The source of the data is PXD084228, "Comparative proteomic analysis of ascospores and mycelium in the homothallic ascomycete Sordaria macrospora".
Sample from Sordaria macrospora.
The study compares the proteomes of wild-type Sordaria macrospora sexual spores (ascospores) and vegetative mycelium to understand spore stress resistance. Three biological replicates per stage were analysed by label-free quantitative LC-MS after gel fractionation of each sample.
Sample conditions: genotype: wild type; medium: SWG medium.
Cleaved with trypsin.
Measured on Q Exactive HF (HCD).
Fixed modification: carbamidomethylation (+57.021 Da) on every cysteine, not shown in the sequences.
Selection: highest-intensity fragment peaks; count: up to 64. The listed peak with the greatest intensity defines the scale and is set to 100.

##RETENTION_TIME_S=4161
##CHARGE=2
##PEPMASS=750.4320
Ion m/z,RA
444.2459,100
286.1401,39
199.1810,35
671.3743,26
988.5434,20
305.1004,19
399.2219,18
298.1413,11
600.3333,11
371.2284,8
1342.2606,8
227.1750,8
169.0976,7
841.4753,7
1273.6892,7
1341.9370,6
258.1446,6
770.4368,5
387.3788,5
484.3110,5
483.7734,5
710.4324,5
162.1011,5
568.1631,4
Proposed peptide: ILDGLFAVAGVPAEK
How sure: high
Other possibilities: n/a
Modified residues: none
Molecular formula: C70H114N16O20
Intensity explained: 83%
Cleavages seen: 8 of 14
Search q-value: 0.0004
Protein: Histidine--tRNA ligase, mitochondrial (SMACR_05873, A0A8S8ZJA7)
Position in protein: 238-252
Order taken from the database: D3-G4, G10-V11, P12-K15
Matched peaks: [(169.0976, "int. PA"), (199.1810, "a2"), (227.1750, "b2"), (258.1446, "y2-18"), (286.1401, "int. LDG"), (298.1413, "int. PAE"), (371.2284, "a4"), (399.2219, "b4"), (444.2459, "y4"), (600.3333, "y6"), (671.3743, "y7"), (770.4368, "y8"), (841.4753, "y9"), (988.5434, "y10"), (1273.6892, "y13")]